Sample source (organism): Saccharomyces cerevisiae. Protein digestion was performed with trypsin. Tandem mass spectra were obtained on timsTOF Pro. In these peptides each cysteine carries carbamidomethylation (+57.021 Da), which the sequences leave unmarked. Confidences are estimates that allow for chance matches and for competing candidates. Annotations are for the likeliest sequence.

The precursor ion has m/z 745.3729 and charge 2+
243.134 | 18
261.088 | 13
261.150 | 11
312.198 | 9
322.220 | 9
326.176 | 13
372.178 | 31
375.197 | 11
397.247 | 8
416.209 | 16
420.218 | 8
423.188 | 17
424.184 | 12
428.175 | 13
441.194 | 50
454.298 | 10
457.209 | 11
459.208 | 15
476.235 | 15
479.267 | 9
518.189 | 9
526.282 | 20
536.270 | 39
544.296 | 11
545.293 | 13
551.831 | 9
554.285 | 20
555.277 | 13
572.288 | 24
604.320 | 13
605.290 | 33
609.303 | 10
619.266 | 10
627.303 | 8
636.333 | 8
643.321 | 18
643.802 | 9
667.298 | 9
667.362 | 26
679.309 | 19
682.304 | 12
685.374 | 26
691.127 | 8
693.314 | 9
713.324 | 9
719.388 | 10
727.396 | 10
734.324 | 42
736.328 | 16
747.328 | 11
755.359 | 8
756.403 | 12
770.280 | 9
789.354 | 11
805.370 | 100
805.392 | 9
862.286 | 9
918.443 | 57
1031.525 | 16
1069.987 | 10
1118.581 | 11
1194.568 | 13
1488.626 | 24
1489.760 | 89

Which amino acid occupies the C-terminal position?
It is lysine (K).

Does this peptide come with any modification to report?
No, none to report.

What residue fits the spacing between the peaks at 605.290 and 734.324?
Measured gap 129.034 versus residue mass 129.043: a match to glutamate (E).

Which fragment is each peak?
mz,ion
375.197,y3 +NNK
605.290,y5 +ET
734.324,y6 +E
805.370,y7 +A
918.443,y8 +I
1031.525,y9 +L
1118.581,y10 +S
243.134,b2 +EI
372.178,b3 +E
459.208,b4 +S
572.288,b5 +L
685.374,b6 +I
756.403,b7 +A
441.194,b4-H2O
554.285,b5-H2O
667.362,b6-H2O
544.296,a5

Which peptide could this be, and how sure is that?
EIESLIAEETNNK
Certainty: 99%

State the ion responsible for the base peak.
The peak at m/z 805.370 is y7: the last 7 residues (AEETNNK), charge 1+.

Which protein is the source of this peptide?
Structural maintenance of chromosomes protein 3 (SMC3, P47037), residues 897 to 909.